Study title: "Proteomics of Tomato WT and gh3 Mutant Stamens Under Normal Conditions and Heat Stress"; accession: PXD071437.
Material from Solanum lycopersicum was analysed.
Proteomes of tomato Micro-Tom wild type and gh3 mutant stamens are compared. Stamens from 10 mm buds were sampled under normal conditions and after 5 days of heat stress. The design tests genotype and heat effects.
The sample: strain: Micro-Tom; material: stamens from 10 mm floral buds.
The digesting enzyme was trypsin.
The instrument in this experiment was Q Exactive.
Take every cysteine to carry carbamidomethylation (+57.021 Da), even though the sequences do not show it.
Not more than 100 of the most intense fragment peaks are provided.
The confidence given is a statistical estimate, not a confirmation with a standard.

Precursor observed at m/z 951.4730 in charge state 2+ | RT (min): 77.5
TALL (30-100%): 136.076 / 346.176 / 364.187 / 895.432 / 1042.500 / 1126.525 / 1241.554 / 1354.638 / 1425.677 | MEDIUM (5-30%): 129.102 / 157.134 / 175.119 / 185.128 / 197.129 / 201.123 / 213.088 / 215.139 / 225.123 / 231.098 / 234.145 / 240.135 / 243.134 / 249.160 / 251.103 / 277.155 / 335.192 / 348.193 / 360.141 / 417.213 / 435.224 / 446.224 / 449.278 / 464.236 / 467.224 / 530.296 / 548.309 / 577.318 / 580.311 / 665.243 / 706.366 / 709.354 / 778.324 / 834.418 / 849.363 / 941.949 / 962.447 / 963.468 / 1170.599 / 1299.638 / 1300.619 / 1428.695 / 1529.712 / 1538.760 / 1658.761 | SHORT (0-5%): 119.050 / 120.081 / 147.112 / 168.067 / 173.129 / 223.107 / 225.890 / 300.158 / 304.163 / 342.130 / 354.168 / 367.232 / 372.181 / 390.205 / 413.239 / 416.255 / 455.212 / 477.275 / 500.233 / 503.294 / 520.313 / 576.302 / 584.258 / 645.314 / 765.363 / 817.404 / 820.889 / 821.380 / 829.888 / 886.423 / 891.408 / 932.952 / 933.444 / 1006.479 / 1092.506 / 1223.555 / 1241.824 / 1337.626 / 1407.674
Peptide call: LSYIALDYEQEIETSK
Est. probability: 99%
Other candidates: none found
Calculated mass: 1900.9306 Da
Intensity explained: 66%
Cleavages seen: 14 of 15
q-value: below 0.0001
Protein: Actin (A0A3Q7IYZ1)
Protein positions: 218-233
Protein's organism: Solanum lycopersicum
Annotation: 129.102: y1-H2O | 136.076: Y immonium | 147.112: y1 | 157.134: int(IA-CO) | 173.129: a2 | 185.128: int(IA) | 201.123: b2 | 213.088: int(ET-H2O) | 215.139: int(EI-CO) | 223.107: int(SY-CO) | 225.123: int(EI-H2O) | 231.098: int(ET) | 234.145: y2 | 243.134: int(EI) | 249.160: int(YI-CO) | 251.103: int(SY) | 277.155: int(YI) | 300.158: int(ALD) | 335.192: y3 | 346.176: b3-H2O | 348.193: int(YIA) | 364.187: b3 | 413.239: int(IALD) | 435.224: int(SYIA) | 446.224: y4-H2O | 449.278: a4 | 464.236: y4 | 477.275: b4 | 500.233: int(EQEI) | 520.313: a5 | 530.296: b5-H2O | 548.309: b5 | 577.318: y5 | 706.366: y6 | 834.418: y7 | 886.423: y15-NH3++ | 963.468: y8 | 1126.525: y9 | 1241.554: y10 | 1354.638: y11 | 1407.674: y12-H2O | 1425.677: y12 | 1538.760: y13